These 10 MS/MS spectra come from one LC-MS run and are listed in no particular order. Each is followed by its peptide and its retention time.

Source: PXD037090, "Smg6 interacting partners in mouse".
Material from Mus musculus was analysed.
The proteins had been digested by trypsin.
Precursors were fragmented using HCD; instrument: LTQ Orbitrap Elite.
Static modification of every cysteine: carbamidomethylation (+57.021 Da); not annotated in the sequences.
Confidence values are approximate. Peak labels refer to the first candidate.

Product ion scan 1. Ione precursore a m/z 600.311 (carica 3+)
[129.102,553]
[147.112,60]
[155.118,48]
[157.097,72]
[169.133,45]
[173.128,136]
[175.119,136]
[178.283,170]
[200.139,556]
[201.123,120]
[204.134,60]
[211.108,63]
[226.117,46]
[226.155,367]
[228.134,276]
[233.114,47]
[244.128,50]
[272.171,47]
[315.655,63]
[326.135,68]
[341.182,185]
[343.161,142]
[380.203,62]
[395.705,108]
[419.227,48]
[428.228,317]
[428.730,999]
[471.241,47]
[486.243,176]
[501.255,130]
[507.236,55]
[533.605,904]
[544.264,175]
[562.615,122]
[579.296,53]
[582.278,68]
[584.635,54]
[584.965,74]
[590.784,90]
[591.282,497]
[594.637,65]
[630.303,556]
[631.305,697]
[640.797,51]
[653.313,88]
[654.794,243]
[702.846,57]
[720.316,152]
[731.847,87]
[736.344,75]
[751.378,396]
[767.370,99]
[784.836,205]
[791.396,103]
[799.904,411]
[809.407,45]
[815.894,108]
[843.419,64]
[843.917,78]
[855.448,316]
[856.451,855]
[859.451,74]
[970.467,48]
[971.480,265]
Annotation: 147.11 y1, 204.13 y2, 419.23 y4, 395.71 y8^2+, 653.31 y12^2+, 702.85 y13^2+, 751.38 y14^2+, 501.26 y14^3+, 799.90 y15^2+, 533.61 y15^3+, 843.42 y16^2+, 562.62 y16^3+, 201.12 b2, 129.10 y1-18, 791.40 y15-17^2+, 173.13 a2, 594.64 precursor-17^3+, 843.92 y16^2+ 13C
Candidates, best first:
1. ISPPVKEEEAKGDNTGK: 99%
RT (min): 8.7

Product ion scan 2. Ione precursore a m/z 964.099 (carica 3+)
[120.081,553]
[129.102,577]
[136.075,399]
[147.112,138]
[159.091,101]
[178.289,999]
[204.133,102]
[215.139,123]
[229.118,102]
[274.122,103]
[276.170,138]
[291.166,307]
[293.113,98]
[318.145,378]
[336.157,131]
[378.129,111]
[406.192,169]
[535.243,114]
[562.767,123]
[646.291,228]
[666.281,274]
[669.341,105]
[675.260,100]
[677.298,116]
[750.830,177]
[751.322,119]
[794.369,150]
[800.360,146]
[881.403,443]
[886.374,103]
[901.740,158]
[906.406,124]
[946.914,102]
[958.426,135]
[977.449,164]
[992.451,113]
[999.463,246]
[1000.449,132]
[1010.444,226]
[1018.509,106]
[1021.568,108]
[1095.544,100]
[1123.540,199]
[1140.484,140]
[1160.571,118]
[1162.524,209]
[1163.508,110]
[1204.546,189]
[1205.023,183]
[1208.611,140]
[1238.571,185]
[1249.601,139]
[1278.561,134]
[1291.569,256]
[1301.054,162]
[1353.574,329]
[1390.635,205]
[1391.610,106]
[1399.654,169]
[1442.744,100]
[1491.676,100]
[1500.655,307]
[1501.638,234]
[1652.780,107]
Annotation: 147.11 y1, 204.13 y2, 291.17 y3, 406.19 y4, 535.24 y5, 666.28 y6, 794.37 y7, 881.40 y8, 1010.44 y9, 1123.54 y10, 1238.57 y11, 1353.57 y12, 677.30 y12^2+, 1500.66 y13, 750.83 y13^2+, 800.36 y14^2+, 1140.48 y19^2+, 1204.55 y20^2+, 336.16 b3, 886.37 b7, 999.46 b8, 1162.52 b9, 1291.57 b10, 646.29 b10^2+, 1390.64 b11, 129.10 y1-18, 992.45 y9-18, 318.15 b3-18, 958.43 precursor-17^3+, 229.12 internal EV, 274.12 internal CL, 276.17 internal FK, 293.11 internal YE, 378.13 internal FDD, 120.08 Imm-F, 136.08 Imm-Y
Candidates, best first:
1. STFFKDCLYEVFDDLESKMEDSGK: 99%
RT (min): 35.6

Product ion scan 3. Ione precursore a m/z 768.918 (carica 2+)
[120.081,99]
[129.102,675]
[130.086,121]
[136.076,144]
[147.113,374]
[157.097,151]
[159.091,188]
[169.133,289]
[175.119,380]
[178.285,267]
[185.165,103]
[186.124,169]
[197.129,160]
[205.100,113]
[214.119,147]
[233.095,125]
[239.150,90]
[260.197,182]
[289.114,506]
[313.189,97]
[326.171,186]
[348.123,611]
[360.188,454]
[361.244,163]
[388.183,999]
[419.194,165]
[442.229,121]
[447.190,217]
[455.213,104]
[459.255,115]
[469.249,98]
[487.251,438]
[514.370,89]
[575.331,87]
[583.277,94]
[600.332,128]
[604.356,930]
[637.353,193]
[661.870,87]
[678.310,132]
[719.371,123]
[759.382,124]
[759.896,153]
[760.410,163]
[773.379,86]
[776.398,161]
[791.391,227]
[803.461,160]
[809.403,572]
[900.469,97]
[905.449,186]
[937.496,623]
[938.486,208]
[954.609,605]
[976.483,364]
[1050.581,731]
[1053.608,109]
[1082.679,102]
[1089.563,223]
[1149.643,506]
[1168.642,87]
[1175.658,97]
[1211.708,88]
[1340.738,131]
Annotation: 147.11 y1, 260.20 y2, 361.24 y3, 637.35 y5, 809.40 y7, 937.50 y8, 469.25 y8^2+, 1050.58 y9, 1149.64 y10, 575.33 y10^2+, 289.11 b3, 388.18 b4, 487.25 b5, 600.33 b6, 900.47 b9, 129.10 y1-18, 130.09 y1-17, 791.39 y7-18, 442.23 b9-17^2+, 360.19 a4, 459.26 a5, 760.41 precursor-17^2+, 186.12 internal KG, 214.12 internal NV, 313.19 internal NVV, 120.08 Imm-F
Candidates, best first:
1. SSNVVIKGDFETIK: 99%
RT (min): 16.1

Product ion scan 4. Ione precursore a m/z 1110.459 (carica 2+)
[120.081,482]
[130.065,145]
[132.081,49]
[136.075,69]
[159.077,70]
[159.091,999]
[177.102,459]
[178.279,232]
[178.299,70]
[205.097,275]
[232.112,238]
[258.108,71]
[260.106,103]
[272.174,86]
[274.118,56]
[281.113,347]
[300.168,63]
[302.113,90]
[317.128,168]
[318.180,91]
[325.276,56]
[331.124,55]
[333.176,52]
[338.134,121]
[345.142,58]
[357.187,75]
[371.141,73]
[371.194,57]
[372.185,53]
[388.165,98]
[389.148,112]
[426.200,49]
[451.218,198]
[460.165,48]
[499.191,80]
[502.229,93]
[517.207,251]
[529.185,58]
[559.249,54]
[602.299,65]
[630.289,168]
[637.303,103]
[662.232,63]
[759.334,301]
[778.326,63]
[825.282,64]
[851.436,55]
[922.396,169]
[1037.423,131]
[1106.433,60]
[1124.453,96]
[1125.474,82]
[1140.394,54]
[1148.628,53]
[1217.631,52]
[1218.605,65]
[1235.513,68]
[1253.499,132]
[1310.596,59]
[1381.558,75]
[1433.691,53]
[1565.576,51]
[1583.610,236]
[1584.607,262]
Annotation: 281.11 y2, 338.13 y3, 451.22 y4, 637.30 y5, 260.11 b2, 317.13 b3, 388.17 b4, 517.21 b5, 630.29 b6, 759.33 b7, 922.40 b8, 1037.42 b9, 1124.45 b10, 1253.50 b11, 1381.56 b12, 1583.61 b14, 232.11 a2, 602.30 a6, 177.10 internal GF-28, 205.10 internal GF, 258.11 internal EQ, 272.17 internal WL-28, 274.12 internal DW-28, 300.17 internal WL, 302.11 internal DW, 318.18 internal LGF, 331.12 internal QSD, 345.14 internal SEQ, 371.19 internal GAEL, 389.15 internal SDW, 460.17 internal DSEQ, 502.23 internal SDWL, 120.08 Imm-F, 136.08 Imm-Y, 159.09 Imm-W, 1584.61 b14 13C
Candidates, best first:
1. CVGAELEYDSEQSDWLGFD: 99%
RT (min): 40.8

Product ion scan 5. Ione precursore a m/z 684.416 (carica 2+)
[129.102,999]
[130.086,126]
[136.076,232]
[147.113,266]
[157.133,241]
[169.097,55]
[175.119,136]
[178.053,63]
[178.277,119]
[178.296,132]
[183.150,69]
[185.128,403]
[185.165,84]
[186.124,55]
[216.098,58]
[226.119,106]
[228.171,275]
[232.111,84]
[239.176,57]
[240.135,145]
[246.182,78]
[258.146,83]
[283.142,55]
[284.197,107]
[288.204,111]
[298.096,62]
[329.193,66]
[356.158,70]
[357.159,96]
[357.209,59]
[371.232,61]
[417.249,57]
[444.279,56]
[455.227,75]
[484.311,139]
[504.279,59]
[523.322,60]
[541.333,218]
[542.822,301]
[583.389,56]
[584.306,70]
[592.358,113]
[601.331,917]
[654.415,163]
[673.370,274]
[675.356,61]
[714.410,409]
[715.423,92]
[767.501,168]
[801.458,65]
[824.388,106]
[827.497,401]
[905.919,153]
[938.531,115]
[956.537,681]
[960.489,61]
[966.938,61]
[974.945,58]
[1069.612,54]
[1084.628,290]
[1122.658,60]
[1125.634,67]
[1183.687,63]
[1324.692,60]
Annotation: 147.11 y1, 246.18 y2, 417.25 y4, 504.28 y5, 601.33 y6, 714.41 y7, 827.50 y8, 956.54 y9, 1084.63 y10, 542.82 y10^2+, 1183.69 y11, 592.36 y11^2+, 185.13 b2, 284.20 b3, 541.33 b5, 654.42 b6, 767.50 b7, 1122.66 b11, 129.10 y1-18, 130.09 y1-17, 228.17 y2-18, 584.31 y6-17, 938.53 y9-18, 523.32 b5-18, 157.13 a2, 240.14 internal KE-18, 258.15 internal KE, 356.16 internal PSGN, 455.23 internal PSGNV, 484.31 internal KEIL
Candidates, best first:
1. ALVKEILPSGNVK: 99%
RT (min): 15.5

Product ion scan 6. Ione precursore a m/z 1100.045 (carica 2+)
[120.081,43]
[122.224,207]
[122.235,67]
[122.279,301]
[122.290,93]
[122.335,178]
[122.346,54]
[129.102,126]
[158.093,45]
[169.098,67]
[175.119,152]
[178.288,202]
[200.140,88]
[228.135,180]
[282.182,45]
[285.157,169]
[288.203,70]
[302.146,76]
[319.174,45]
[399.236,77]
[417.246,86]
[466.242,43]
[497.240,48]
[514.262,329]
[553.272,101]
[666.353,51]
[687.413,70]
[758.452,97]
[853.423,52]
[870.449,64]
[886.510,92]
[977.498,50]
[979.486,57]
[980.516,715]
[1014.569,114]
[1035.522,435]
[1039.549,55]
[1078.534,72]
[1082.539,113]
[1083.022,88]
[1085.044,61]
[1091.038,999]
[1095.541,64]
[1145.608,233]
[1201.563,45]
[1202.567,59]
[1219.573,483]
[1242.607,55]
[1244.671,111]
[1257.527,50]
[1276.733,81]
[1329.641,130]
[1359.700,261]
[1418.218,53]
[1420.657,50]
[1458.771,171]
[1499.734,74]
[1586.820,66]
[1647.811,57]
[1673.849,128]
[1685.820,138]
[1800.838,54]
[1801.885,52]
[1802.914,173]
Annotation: 175.12 y1, 319.17 y3, 466.24 y4, 553.27 y5, 666.35 y6, 980.52 y9, 1095.54 y10, 1242.61 y11, 1329.64 y12, 1499.73 y14, 1685.82 y15, 1800.84 y16, 1035.52 y18^2+, 399.24 b3, 514.26 b4, 870.45 b7, 1219.57 b10, 1420.66 b12, 158.09 y1-17, 302.15 y3-17, 1078.53 y10-17, 497.24 b4-17, 853.42 b7-17, 1201.56 b10-18, 1202.57 b10-17, 1091.04 precursor-18^2+, 200.14 internal NL-28, 228.14 internal NL, 120.08 Imm-F
Candidates, best first:
1. ELRDWGLSFDSNLLSFSGR: 99%
RT (min): 31.3

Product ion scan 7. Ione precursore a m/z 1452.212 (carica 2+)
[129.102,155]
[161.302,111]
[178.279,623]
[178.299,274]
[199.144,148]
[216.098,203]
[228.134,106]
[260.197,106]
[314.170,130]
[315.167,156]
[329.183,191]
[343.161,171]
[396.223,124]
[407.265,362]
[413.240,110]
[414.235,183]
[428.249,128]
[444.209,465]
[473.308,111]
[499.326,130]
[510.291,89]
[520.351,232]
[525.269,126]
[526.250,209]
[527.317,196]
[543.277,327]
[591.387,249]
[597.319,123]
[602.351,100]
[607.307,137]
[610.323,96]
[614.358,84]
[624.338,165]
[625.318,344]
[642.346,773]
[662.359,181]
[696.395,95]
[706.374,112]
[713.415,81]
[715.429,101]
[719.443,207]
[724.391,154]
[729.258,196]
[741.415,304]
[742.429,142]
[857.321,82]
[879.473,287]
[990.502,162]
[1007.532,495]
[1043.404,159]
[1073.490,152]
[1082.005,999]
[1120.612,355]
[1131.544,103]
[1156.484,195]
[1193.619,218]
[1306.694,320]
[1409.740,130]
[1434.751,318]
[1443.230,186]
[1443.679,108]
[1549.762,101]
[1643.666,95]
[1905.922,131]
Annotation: 260.20 y2, 407.27 y3, 520.35 y4, 591.39 y5, 719.44 y7, 879.47 y8, 1007.53 y9, 1120.61 y10, 1306.69 y11, 1434.75 y12, 1549.76 y13, 1905.92 y17, 1082.01 y19^2+, 1131.54 y20^2+, 199.14 b2, 414.24 b4, 527.32 b5, 642.35 b6, 741.42 b7, 129.10 y1-18, 990.50 y9-17, 1073.49 y19-17^2+, 396.22 b4-18, 510.29 b5-17, 624.34 b6-18, 625.32 b6-17, 724.39 b7-17, 499.33 a5, 713.42 a7, 1443.68 precursor-17^2+, 216.10 internal TN, 228.13 internal NI, 315.17 internal VTN, 329.18 internal TNI, 343.16 internal NID, 428.25 internal VTNI, 444.21 internal TNID
Candidates, best first:
1. VVTNIDVPCGGNQDQWIQCGAALFLK: 99%
RT (min): 32.9

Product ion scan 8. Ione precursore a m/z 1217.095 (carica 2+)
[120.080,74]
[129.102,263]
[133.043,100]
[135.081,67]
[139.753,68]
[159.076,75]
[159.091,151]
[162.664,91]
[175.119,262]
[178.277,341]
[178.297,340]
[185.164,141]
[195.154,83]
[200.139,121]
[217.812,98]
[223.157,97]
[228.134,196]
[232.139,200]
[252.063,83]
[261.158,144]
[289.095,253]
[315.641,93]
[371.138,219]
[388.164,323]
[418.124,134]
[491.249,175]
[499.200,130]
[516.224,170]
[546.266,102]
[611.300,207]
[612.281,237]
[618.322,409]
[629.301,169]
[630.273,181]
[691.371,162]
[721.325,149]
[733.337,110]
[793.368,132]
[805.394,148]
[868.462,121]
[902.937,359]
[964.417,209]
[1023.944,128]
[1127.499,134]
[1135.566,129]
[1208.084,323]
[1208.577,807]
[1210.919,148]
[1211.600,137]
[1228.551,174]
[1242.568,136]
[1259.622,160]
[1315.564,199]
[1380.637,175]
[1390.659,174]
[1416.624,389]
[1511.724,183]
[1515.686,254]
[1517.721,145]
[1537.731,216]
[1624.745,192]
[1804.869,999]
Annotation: 175.12 y1, 232.14 y2, 618.32 y6, 868.46 y8, 1390.66 y12, 1537.73 y13, 1804.87 y16, 902.94 y16^2+, 228.13 b2, 388.16 b3, 516.22 b4, 629.30 b5, 371.14 b3-17, 499.20 b4-17, 611.30 b5-18, 612.28 b5-17, 200.14 a2, 1208.08 precursor-18^2+, 1208.58 precursor-17^2+, 159.08 internal AS, 261.16 internal LF, 289.10 internal CQ, 120.08 Imm-F, 133.04 Imm-C(cam)
Candidates, best first:
1. QVCQLPGLFCYAQHIASIDGR: 99%
RT (min): 29.7

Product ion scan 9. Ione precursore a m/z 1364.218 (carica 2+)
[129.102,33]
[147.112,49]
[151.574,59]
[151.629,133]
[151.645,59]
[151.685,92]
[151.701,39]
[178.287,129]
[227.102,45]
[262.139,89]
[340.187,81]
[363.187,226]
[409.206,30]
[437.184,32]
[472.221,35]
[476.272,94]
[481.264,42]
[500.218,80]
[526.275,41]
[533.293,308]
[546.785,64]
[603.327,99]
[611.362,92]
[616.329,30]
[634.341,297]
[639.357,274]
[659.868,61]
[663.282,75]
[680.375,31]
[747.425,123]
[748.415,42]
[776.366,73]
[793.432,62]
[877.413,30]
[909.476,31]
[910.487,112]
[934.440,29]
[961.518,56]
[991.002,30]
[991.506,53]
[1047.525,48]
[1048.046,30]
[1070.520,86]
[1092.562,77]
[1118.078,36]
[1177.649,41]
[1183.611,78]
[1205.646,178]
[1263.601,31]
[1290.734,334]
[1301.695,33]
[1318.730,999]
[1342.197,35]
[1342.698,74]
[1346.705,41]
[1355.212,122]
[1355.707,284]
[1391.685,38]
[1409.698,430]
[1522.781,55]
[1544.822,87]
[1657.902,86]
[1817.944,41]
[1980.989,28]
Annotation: 147.11 y1, 262.14 y2, 363.19 y3, 476.27 y4, 533.29 y5, 634.34 y6, 747.43 y7, 910.49 y8, 1070.52 y9, 1183.61 y10, 1409.70 y12, 1522.78 y13, 526.28 b6, 639.36 b7, 793.43 b9, 961.52 b11, 1092.56 b12, 1205.65 b13, 603.33 b13^2+, 1318.73 b14, 659.87 b14^2+, 1544.82 b16, 1657.90 b17, 1817.94 b18, 909.48 b18^2+, 1980.99 b19, 991.00 b19^2+, 129.10 y1-18, 616.33 y6-18, 1391.69 y12-18, 1301.70 b14-17, 1118.08 b22-17^2+, 611.36 a7, 1177.65 a13, 1290.73 a14, 1355.21 precursor-18^2+, 1355.71 precursor-17^2+, 227.10 internal PE, 340.19 internal IPE, 437.18 internal LCY, 500.22 internal PELC, 663.28 internal PELCY, 776.37 internal PELCYL, 991.51 b19^2+ 13C
Candidates, best first:
1. RGPGGTLPGPAMLIPELCYLTGLTDK: 99%
RT (min): 37.1

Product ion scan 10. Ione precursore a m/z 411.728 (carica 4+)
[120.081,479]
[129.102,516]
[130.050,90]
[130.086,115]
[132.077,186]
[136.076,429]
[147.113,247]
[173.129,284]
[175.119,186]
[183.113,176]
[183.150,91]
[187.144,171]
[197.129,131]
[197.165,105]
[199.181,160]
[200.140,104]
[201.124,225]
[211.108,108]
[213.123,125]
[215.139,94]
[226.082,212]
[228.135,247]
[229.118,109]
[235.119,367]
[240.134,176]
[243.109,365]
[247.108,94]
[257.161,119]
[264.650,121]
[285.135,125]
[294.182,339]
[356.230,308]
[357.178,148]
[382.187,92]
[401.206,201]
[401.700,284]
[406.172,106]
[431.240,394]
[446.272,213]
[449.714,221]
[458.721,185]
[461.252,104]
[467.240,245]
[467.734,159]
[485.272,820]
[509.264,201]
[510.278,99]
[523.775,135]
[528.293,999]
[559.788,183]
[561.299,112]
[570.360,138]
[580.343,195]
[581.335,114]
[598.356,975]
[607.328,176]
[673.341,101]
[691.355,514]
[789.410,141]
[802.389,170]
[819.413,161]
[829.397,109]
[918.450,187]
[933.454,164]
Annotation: 147.11 y1, 294.18 y2, 431.24 y3, 528.29 y4, 264.65 y4^2+, 691.36 y5, 819.41 y6, 933.45 y7, 523.78 y8^2+, 257.16 b2, 356.23 b3, 485.27 b4, 598.36 b5, 607.33 b10^2+, 129.10 y1-18, 130.09 y1-17, 802.39 y6-17, 401.70 y6-17^2+, 458.72 y7-17^2+, 240.13 b2-17, 120.08 b2-18^2+, 580.34 b5-18, 581.34 b5-17, 570.36 a5, 200.14 internal QV-28, 201.12 internal VE-28, 211.11 internal VE-18, 228.14 internal QV, 229.12 internal VE, 235.12 internal PH, 243.11 internal NQ, 285.14 internal HF, 357.18 internal QVE, 382.19 internal PHF, 406.17 internal NQY, 136.08 Imm-Y
Candidates, best first:
1. KQVEILNQYPHFK: 99%
RT (min): 16.4